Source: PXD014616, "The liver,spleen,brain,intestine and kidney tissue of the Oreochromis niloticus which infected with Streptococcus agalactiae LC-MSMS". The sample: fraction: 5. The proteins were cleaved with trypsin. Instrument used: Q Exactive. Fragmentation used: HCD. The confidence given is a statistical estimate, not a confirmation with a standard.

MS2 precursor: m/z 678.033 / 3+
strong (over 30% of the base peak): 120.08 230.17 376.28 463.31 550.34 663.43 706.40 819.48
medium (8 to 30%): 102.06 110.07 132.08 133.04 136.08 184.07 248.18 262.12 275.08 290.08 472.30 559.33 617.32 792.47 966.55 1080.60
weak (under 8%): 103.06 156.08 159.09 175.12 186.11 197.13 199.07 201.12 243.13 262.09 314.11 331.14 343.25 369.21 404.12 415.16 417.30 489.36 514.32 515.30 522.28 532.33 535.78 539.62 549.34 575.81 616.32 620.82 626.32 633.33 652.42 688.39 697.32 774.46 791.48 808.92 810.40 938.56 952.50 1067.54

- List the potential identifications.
  [TMT6plex]-LESFLFNC[Carbamidomethyl]ELSSK[TMT6plex]
Confidence: 0.99

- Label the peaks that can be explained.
  102.06 [imm. E]; 120.08 [imm. F]; 133.04 [imm. C(cam)]; 201.12 [LS internal]; 230.17 [cleaved tag]; 243.13 [EL internal]; 262.09 [C[Carbamidomethyl]E-CO internal]; 262.12 [FN internal]; 275.08 [NC[Carbamidomethyl] internal]; 290.08 [C[Carbamidomethyl]E internal]; 343.25 [b1]; 376.28 [y1]; 404.12 [NC[Carbamidomethyl]E internal]; 463.31 [y2]; 472.30 [b2]; 532.33 [y3-H2O]; 550.34 [y3]; 559.33 [b3]; 663.43 [y4]; 688.39 [b4-H2O]; 706.40 [b4]; 774.46 [y5-H2O]; 791.48 [a5]; 792.47 [y5]; 819.48 [b5]; 938.56 [a6]; 952.50 [y6]; 966.55 [b6]; 1080.60 [b7]

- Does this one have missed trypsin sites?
  None were missed.

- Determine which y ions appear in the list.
  y1, y2, y3, y4, y5 and y6.

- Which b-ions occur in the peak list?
  b1, b2, b3, b4, b5, b6 and b7.